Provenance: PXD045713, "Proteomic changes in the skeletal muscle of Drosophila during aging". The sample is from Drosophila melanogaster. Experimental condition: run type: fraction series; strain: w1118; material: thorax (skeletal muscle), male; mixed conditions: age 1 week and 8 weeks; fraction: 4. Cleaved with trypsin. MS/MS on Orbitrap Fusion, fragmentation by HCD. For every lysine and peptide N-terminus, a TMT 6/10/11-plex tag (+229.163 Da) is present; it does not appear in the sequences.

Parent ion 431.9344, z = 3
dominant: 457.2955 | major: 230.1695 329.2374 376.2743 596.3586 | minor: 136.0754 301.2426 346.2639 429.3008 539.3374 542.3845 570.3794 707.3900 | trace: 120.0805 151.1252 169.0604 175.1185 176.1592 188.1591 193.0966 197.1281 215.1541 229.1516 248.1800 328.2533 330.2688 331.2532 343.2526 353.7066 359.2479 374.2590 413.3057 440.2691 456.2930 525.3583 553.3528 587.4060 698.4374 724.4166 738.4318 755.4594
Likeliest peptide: VQLQGYK (0.99)
PTMs: only the fixed ones | Molecular formula: C54[13C]8H102N12[15N]2O15 | Theoretical neutral mass: 1292.7858 Da | Explained intensity: 85% | Precursor neutral mass: 1292.781 Da
Fragment annotation: {"376.2743": "y1", "539.3374": "y2", "596.3586": "y3", "724.4166": "y4", "329.2374": "b1", "457.2955": "b2", "570.3794": "b3", "698.4374": "b4", "755.4594": "b5", "359.2479": "y1-NH3", "707.3900": "y4-NH3", "440.2691": "b2-NH3", "553.3528": "b3-NH3", "738.4318": "b5-NH3", "301.2426": "a1", "429.3008": "a2", "542.3845": "a3", "136.0754": "immonium Y", "230.1695": "cleaved tag"}